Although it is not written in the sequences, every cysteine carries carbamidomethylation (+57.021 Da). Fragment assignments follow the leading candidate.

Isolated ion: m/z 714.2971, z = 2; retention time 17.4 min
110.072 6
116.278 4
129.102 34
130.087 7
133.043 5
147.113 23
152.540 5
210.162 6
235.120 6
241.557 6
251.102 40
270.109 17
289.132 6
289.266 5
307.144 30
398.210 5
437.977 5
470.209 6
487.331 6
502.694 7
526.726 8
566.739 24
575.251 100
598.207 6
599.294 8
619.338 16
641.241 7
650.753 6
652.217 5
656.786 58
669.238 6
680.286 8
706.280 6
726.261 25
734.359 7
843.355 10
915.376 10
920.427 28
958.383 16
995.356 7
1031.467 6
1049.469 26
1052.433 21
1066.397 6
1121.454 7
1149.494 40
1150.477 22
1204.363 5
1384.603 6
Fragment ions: 147.113 (y1+ +K); 307.144 (y2+ +C); 470.209 (y3+ +Y); 915.376 (y6+ +RCE); 1052.433 (y7+ +H); 526.726 (y7++); 1149.494 (y8+ +P); 575.251 (y8++); 656.786 (y9++ +Y); 958.383 (b7+); 1121.454 (b8+ +Y); 641.241 (b9++ +C); 129.102 (y1-H2O+); 130.087 (y1-NH3+); 289.132 (y2-H2O+); 566.739 (y8-NH3++); 251.102 (a2+); 235.120 (internal PH); 843.355 (internal PHRCEY); 110.072 (imm. H); 133.043 (imm. C(cam))
Call: DYPHRCEYCK (confidence 99%)
Molecular formula: C60H86N18O19S2
Monoisotopic mass: 1426.5758 Da
Precursor error: +2.7 ppm
Cleavages seen: 7 of 9

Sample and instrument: The sample comes from Homo sapiens. Experimental condition: strain: U2OS; treatment: untreated; time: 0 h; extract: His10-SUMO-2 conjugate purification (denaturing). Protein cleavage by trypsin. These are HCD spectra.